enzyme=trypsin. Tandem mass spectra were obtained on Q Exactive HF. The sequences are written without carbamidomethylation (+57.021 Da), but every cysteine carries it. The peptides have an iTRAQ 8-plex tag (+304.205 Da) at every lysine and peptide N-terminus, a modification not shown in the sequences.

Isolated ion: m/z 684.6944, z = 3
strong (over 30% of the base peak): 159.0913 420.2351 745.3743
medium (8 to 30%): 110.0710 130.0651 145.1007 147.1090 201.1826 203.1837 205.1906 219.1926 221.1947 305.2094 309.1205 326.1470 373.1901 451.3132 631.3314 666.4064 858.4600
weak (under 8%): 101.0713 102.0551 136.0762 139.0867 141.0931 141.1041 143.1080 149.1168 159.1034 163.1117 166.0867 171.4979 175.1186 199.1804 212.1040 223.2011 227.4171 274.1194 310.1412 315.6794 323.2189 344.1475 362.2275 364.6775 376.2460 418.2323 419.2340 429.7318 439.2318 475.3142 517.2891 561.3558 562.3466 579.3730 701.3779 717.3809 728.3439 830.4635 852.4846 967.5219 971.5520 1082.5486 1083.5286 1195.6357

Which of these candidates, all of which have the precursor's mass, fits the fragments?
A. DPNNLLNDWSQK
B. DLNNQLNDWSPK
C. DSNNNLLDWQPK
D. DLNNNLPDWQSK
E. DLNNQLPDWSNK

Candidate A. How many b and y ions does each candidate match? 10 for A, 2 for B, 2 for C, 5 for D and 2 for E.

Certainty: very likely
Marked peaks:
- Q immonium, 101.0713
- W immonium, 159.0913
- PN internal, 212.1040
- WS internal, 274.1194
- intact tag, 305.2094
- PNN internal, 326.1470
- y4-NH3++, 418.2323
- b1+, 420.2351
- y1+, 451.3132
- b2+, 517.2891
- y2-NH3+, 562.3466
- y2+, 579.3730
- b3+, 631.3314
- y3+, 666.4064
- a4+, 717.3809
- b4-NH3+, 728.3439
- b4+, 745.3743
- a5+, 830.4635
- y4+, 852.4846
- b5+, 858.4600
- b6+, 971.5520